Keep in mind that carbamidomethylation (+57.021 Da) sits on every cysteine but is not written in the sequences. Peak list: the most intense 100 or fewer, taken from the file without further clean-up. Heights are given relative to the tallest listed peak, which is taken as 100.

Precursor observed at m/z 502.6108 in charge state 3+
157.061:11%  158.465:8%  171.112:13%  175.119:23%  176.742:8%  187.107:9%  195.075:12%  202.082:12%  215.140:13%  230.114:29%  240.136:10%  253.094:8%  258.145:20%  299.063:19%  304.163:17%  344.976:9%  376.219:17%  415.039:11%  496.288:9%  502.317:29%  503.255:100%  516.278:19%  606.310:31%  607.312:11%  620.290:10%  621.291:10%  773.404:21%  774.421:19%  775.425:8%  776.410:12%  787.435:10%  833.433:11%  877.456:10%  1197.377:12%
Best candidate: SNSKVITGLTETQK, probability 99%
Mods: none
Intensity explained: 25%
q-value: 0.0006
Observed mass: 1504.811 Da
Residues whose order the peaks leave open: S1-N2, S3-V5, T10-E11, T12-K14
Peaks accounted for: 202.082 -> b2, 258.145 -> y2-NH3, 376.219 -> y3, 516.278 -> b5, 606.310 -> y5, 607.312 -> y5 isotope, 776.410 -> y7, 787.435 -> b8, 877.456 -> y8

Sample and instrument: BioID proximity labelling in gametocytes, streptavidin enrichment of biotinylated proteins, then LC-MS/MS proteomics. Protein cleavage by trypsin. Frag. method: HCD.